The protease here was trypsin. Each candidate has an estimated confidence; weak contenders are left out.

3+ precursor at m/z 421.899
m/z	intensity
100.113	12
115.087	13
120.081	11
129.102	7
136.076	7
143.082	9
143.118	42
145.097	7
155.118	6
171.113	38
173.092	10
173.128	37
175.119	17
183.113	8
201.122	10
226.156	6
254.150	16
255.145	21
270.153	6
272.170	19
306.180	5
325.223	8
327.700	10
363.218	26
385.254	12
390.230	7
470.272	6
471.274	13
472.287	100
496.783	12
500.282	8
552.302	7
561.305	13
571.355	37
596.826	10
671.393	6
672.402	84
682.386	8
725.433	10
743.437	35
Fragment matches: y1 at 175.12, y6^2+ at 390.23, y8^2+ at 496.78, y9^2+ at 561.31, y10^2+ at 596.83, b2 at 143.08, y9-H2O^2+ at 552.30, a2 at 115.09, imm. Y at 136.08
Rank 1: AAENVYTAIRR
Estimated confidence: very likely
Molecular formula: C54H90N18O17 | Calculated monoisotopic mass: 1262.6731 Da | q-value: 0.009